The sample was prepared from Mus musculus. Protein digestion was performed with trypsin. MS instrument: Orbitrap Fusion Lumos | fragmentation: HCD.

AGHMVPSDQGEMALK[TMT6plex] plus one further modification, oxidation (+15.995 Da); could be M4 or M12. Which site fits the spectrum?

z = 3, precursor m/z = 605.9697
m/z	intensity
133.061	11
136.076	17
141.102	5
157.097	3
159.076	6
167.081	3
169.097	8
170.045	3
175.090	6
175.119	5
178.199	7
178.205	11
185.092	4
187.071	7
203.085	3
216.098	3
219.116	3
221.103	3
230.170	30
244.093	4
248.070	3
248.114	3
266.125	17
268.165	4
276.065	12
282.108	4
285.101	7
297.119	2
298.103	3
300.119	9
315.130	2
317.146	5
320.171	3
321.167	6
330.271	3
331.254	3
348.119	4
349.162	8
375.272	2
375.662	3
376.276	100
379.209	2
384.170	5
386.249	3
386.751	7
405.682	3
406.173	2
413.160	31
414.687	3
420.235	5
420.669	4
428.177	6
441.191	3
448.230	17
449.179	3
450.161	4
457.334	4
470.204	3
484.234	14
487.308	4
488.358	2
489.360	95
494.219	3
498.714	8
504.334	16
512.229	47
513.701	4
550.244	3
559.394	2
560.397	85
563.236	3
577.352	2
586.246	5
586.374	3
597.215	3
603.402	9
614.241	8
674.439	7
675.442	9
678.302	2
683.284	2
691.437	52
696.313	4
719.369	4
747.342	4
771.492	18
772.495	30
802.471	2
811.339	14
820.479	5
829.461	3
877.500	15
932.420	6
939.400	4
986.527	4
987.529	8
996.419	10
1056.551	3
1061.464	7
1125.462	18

So it is M4: AGHM[Oxidation]VPSDQGEMALK[TMT6plex]. Putting the modification on M4 matches b4 at 413.160, b5 at 512.229 and y4 at 691.437; putting it on M12 does not.

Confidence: 0.99
Annotated peaks: 376.276 y1; 489.360 y2; 560.397 y3; 691.437 y4; 512.229 b5; 413.160 b4; 230.170 cleaved tag; 1125.462 b11; 266.125 b3; 448.230 b5-CH4SO; 877.500 y6; 811.339 b8; 484.234 a5; 996.419 b10; 300.119 int. PSD; 498.714 b10(2+); 349.162 b4-CH4SO; 614.241 int. PSDQGE; 1061.464 b11-CH4SO; 187.071 int. GE; 285.101 int. HM[Oxidation]; 932.420 b10-CH4SO; 159.076 int. GE-CO; 428.177 int. PSDQ; 175.090 int. MA-CO; 820.479 y5; 384.170 int. HM[Oxidation]V; 939.400 b9; 696.313 b7; 185.092 int. PS; 747.342 b8-CH4SO; 282.108 int. PSD-H2O; 244.093 int. DQ; 203.085 int. MA; 494.219 b5-H2O; 248.114 b3-H2O; 167.081 int. PS-H2O; 441.191 int. GHM[Oxidation]V; 563.236 b11(2+); 157.097 int. PS-CO; 216.098 int. DQ-CO; 470.204 b9(2+); 297.119 int. QGE-H2O; 678.302 b7-H2O; 802.471 y5-H2O; 315.130 int. QGE; 406.173 b8(2+)